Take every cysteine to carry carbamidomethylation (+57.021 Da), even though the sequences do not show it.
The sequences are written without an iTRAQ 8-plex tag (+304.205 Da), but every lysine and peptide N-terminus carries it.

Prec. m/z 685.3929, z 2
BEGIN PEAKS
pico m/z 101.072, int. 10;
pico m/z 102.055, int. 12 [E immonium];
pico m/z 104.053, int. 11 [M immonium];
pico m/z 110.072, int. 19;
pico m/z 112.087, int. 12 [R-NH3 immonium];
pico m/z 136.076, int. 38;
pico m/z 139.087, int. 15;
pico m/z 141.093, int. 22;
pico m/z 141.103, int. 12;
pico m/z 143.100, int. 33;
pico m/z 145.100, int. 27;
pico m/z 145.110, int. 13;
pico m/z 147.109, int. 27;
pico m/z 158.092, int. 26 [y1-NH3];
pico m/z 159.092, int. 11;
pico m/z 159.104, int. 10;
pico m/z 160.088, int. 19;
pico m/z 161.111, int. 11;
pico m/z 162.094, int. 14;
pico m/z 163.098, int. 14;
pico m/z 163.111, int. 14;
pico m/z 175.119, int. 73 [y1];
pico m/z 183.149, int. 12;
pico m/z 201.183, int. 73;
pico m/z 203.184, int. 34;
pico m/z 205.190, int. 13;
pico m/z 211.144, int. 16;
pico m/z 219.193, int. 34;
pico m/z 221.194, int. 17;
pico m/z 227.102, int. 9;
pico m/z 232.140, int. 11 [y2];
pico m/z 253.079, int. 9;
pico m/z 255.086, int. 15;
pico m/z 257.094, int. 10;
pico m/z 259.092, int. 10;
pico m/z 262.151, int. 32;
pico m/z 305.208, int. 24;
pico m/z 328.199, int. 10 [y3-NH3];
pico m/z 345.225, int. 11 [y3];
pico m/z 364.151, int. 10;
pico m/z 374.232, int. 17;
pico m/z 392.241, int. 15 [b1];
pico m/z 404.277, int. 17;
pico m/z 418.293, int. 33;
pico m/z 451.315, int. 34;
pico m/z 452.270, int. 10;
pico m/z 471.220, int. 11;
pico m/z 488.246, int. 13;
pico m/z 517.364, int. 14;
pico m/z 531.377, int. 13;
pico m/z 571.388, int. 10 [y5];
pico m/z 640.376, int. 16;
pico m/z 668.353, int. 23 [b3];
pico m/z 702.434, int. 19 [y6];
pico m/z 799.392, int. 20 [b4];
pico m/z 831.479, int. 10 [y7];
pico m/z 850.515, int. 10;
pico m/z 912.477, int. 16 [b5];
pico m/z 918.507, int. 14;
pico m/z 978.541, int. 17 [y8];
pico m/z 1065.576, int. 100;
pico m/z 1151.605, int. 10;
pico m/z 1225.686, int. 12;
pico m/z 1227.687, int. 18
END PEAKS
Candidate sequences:
- SFEMLILGR [0.99]
Modifications: only the fixed ones | Elemental formula: C55[13C]7H104N15[15N]O16S | Calculated mass: 1368.7742 Da | Precursor mass error: -2.2 ppm | Intensity explained: 23% | Bond coverage: 8 of 8 | From protein: Solute carrier family 2, facilitated glucose transporter member 1 (SLC2A1, P11166) | Residues: 118-126 | Organism: Homo sapiens | Precursor neutral mass: 1368.771 Da | Residues whose order the peaks leave open: none

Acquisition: The sample under study is from Homo sapiens. Experimental condition: material: uterosacral ligament connective tissue. Enzymatic digestion was performed using trypsin. These spectra were measured on Q Exactive.